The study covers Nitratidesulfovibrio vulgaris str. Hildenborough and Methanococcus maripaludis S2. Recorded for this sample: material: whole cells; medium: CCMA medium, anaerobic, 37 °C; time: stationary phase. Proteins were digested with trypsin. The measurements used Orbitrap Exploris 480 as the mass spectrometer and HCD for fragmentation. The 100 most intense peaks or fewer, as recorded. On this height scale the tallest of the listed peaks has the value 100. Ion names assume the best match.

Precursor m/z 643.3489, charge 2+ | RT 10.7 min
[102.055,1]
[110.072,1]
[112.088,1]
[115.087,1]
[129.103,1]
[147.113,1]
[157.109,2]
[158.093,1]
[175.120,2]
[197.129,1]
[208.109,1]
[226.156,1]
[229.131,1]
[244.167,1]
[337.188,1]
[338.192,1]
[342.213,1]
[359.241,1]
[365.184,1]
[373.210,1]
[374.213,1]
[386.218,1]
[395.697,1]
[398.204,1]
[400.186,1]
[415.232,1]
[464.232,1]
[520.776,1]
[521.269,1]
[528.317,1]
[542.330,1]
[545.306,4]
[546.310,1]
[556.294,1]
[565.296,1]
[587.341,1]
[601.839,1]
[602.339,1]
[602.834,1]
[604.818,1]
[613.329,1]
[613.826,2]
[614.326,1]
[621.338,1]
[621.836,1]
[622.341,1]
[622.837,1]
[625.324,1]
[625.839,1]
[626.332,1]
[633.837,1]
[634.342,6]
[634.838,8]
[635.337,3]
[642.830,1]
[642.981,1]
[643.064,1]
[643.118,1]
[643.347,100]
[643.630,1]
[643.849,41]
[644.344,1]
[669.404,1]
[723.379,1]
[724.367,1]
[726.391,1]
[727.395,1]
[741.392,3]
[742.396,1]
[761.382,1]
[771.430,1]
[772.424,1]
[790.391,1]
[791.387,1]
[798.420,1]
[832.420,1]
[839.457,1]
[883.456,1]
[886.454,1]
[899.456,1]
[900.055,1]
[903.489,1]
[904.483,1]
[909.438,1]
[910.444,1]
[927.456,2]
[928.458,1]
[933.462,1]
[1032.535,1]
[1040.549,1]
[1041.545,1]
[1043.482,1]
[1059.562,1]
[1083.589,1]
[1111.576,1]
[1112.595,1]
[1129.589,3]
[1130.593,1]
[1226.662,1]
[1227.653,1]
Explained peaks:
- imm E, 102.055
- imm R-17, 112.088
- y1-18, 157.109
- y1-17, 158.093
- y1, 175.120
- internal PV, 197.129
- y2-17, 229.131
- y3-17, 342.213
- y3, 359.241
- internal VTAT, 373.210
- b9^2+, 464.232
- b10^2+, 520.776
- y5, 545.306
- y5 13C, 546.310
- b11^2+, 556.294
- y11^2+, 565.296
- parent-18^2+, 634.342
- parent-17^2+, 634.838
- parent-17^2+ 13C, 635.337
- parent^2+, 643.347
- parent^2+ 13C, 643.849
- b7-18, 723.379
- b7-17, 724.367
- b7, 741.392
- b7 13C, 742.396
- y7, 761.382
- b8, 798.420
- y8, 832.420
- a9, 899.456
- b9-18, 909.438
- b9, 927.456
- b9 13C, 928.458
- y9, 933.462
- y10, 1032.535
- b10, 1040.549
- b10 13C, 1041.545
- a11, 1083.589
- b11, 1111.576
- y11, 1129.589
- y11 13C, 1130.593
Ranking:
#1 RPVTATDGELAR | very strong
Chemical formula: C53H92N18O19 | Theoretical neutral mass: 1284.6786 Da | Precursor error: +3.6 ppm | From protein: Ribosomal RNA small subunit methyltransferase H (rsmH, P62470) | Residues: 297-308